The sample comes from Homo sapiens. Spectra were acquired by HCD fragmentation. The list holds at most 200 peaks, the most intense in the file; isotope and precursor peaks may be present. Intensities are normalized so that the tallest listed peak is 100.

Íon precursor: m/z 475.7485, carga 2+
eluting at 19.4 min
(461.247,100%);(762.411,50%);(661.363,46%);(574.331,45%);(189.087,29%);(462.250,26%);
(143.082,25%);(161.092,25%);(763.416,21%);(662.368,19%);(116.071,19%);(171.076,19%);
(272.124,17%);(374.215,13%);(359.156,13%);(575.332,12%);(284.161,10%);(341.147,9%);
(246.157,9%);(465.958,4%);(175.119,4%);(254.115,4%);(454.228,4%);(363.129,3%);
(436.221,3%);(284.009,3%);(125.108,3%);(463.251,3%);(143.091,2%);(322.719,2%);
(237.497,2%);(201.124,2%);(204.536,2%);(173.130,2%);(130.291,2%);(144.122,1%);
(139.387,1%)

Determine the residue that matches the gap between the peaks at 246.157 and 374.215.
The observed gap, 128.058, agrees with the residue mass of glutamine (Q), 128.059.

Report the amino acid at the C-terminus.
Arginine (R).

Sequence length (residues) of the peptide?
9 residues.

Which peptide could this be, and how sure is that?
STTSISQAR
P(correct): 0.99
Next best: n/a

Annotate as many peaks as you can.
175.119 (y1), 246.157 (y2), 374.215 (y3), 461.247 (y4), 574.331 (y5), 661.363 (y6), 762.411 (y7), 189.087 (b2), 171.076 (b2-H2O), 272.124 (b3-H2O), 359.156 (b4-H2O), 161.092 (a2), 173.130 (internal-SI-CO), 201.124 (internal-SI), 462.250 (y4 M+1), 463.251 (y4 M+2), 575.332 (y5 M+1), 662.368 (y6 M+1), 763.416 (y7 M+1)

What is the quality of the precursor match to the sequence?
Against the calculated m/z of 475.7487, the error is -0.4 ppm.

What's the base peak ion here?
The ion at m/z 461.247 is y4, corresponding to the last 4 residues (SQAR), charge 1+.

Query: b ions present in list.
b2.